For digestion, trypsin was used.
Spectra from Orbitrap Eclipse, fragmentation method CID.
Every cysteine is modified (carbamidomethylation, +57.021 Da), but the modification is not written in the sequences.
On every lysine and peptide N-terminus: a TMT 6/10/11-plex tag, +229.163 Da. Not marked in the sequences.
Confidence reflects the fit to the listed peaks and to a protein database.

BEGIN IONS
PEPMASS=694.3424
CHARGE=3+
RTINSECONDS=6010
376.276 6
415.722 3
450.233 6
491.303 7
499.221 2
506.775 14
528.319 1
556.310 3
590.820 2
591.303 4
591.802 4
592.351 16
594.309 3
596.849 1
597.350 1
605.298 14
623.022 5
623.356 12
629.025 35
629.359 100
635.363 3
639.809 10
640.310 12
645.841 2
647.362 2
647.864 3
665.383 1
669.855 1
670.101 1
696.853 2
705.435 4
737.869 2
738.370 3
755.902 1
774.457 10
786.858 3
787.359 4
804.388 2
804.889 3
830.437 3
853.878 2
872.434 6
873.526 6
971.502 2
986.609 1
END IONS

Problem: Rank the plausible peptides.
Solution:
* SNYVHS[Phospho]IVS[Phospho]ITDK (secure)

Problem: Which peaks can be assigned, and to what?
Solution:
376.276,y1
491.303,y2
592.351,y3
705.435,y4
872.434,y5
971.502,y6
594.309,b3
830.437,b5
415.722,b5++
499.221,b6++
605.298,b8++
774.457,y5-H3PO4
873.526,y6-H3PO4
986.609,y7-H3PO4
645.841,y9-H3PO4++
450.233,b6-H3PO4++
506.775,b7-H3PO4++
556.310,b8-H3PO4++
639.809,b9-H3PO4++
786.858,b11-H2O++
804.388,b12-H3PO4++
640.310,b9-H3PO4++ isotope
787.359,b11-H2O++ isotope
804.889,b12-H3PO4++ isotope

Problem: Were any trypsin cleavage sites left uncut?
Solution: It has none.

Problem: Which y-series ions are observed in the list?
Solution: y1, y2, y3, y4, y5 and y6.

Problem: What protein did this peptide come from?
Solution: Metacaspase-2 (MCA2, Q8IL84), residues 1142 to 1154.

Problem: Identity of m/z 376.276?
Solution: The signal at m/z 376.276 corresponds to y1, namely the last residue (K), charge 1+.